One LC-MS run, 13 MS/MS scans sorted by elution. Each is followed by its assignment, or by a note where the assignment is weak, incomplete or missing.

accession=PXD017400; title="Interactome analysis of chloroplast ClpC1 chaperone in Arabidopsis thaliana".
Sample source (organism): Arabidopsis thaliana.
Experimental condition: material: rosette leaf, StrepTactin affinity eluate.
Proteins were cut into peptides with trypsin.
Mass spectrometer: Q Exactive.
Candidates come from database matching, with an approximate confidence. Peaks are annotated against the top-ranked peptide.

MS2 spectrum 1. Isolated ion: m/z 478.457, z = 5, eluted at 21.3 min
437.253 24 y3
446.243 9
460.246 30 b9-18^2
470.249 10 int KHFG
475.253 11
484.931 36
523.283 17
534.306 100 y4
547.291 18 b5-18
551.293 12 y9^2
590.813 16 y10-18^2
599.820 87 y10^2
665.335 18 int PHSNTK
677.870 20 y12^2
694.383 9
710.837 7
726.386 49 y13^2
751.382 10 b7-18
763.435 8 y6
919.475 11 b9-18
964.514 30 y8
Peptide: EAVKHFGPAPGVPHSNTKPYVR
Certainty: 90%
Elemental formula: C109H166N32O29

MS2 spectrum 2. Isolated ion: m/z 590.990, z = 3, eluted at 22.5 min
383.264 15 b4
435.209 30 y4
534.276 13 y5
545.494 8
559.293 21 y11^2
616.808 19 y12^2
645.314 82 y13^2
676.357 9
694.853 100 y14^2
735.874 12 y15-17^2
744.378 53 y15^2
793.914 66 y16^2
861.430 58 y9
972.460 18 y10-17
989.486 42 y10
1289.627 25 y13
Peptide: AIVVVGDKQGNVGVGC[+57.0215]AK
Certainty: 99%
Elemental formula: C75H131N23O24S

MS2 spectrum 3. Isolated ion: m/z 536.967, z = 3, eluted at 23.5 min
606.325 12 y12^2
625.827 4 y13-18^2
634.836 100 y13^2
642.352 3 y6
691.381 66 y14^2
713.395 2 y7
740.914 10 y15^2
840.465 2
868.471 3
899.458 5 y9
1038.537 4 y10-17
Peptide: GAVIGGVRGEAGALPER
Certainty: 90%
Elemental formula: C68H117N23O22

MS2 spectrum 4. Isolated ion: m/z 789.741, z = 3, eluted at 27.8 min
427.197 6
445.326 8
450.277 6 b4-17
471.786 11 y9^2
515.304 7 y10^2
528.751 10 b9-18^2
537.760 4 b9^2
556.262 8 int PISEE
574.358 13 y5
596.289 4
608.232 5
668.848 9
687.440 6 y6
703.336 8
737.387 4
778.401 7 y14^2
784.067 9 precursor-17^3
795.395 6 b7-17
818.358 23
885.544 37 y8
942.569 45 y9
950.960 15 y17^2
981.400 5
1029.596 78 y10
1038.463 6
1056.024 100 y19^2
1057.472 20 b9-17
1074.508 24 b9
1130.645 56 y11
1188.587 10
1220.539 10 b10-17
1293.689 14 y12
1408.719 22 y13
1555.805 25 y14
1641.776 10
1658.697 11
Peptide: QKPISEEFDYTSGPTIEVAKK
Certainty: 99%
Elemental formula: C106H167N25O36

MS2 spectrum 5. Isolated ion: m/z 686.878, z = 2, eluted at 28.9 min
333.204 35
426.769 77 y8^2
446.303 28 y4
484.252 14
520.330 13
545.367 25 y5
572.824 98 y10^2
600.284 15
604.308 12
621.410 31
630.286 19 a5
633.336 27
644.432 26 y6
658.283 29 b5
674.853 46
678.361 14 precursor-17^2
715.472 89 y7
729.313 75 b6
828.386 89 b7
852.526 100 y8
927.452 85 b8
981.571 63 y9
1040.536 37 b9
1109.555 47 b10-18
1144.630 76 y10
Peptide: DIYEHAVVLSVK
Certainty: 99%
Elemental formula: C63H101N15O19

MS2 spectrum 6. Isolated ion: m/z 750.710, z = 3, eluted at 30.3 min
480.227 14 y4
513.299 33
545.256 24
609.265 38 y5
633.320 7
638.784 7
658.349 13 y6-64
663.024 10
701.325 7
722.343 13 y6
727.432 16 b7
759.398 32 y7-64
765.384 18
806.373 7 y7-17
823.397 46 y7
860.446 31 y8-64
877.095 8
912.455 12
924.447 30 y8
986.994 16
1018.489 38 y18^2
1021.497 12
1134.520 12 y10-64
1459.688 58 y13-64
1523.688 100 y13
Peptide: TIAAEKLPDLNC[+57.0215]TTIESAM[+15.9949]R
Certainty: 90%
Elemental formula: C93H160N26O34S2

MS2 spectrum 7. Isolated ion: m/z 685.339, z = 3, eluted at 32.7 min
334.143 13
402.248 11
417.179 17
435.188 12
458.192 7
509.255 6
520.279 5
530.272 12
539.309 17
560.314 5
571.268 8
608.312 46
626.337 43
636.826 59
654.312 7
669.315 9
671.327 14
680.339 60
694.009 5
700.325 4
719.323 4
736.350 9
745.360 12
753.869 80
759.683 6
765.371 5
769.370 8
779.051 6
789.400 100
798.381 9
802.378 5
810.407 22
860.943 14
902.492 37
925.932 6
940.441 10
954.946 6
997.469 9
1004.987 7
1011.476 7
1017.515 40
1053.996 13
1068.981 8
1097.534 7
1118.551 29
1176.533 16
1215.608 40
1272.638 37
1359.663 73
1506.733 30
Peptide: unknown

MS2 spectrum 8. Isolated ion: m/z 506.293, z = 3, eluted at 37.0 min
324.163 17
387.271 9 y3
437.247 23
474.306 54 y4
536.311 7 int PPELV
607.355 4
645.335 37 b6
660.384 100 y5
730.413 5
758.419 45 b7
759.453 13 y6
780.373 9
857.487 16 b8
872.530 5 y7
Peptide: IHAPPELVWSIVR
Certainty: 90%
Elemental formula: C72H113N19O17

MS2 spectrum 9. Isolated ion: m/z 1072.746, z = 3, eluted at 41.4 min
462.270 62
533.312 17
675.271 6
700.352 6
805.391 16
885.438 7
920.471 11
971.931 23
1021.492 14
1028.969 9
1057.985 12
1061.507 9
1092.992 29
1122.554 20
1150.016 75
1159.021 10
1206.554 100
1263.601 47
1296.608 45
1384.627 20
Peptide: no reliable match

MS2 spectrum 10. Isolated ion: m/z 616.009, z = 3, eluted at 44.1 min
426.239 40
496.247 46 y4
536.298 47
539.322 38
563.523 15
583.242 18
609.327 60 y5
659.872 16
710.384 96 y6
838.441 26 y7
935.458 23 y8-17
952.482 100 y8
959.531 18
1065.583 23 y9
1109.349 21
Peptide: EIPSLQLINQTLSYAR
Certainty: 90%
Elemental formula: C82H136N22O26

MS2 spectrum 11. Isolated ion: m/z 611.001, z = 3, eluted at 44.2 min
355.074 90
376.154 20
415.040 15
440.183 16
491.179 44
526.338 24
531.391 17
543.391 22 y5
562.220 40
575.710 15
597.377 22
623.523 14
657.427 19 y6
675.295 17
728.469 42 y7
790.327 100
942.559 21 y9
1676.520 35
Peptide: LTPDYDALDVANKIGII
Certainty: 90%
Elemental formula: C83H135N19O27

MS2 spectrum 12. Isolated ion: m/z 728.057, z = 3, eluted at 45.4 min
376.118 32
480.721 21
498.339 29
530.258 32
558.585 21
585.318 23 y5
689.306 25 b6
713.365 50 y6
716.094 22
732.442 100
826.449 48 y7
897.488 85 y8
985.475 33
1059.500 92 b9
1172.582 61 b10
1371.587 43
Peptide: VPDVDYIQELLAIQQQGPR
Certainty: 90%
Elemental formula: C97H156N26O31

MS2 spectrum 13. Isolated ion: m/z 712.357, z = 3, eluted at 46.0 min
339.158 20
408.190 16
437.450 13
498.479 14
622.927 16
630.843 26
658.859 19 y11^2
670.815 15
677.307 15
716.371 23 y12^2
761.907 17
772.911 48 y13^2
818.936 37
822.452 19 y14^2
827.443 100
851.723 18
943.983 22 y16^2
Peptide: M[+15.9949]TDQVLDSIREELEALEK
Certainty: 90%
Elemental formula: C89H151N23O35S